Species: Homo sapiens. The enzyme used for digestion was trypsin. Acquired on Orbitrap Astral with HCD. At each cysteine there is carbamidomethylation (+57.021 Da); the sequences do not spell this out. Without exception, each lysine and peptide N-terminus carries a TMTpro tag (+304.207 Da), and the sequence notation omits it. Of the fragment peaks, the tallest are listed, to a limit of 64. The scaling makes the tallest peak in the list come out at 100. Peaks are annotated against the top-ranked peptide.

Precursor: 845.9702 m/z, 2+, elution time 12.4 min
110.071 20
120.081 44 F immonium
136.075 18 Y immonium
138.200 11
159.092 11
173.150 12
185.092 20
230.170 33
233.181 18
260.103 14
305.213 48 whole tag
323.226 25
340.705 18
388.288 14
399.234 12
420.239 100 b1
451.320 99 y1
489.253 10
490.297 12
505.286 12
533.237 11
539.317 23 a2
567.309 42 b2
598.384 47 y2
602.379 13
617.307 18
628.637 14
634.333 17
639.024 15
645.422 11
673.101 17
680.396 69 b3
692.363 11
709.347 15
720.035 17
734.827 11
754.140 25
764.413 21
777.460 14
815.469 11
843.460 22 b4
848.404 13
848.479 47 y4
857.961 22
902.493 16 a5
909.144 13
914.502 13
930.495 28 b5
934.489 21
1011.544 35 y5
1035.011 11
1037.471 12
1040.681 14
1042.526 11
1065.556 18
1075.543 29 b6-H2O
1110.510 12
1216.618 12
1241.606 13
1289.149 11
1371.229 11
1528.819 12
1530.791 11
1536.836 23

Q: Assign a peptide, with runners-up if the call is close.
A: DFLYSYFK
Estimated probability: 99%

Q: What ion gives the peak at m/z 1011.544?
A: m/z 1011.544, ion y5, the last 5 residues (YSYFK), charge 1+.

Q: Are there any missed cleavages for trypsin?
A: No missed cleavages.

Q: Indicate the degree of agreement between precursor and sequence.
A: Calculated m/z 845.9704 implies an error of -0.3 ppm.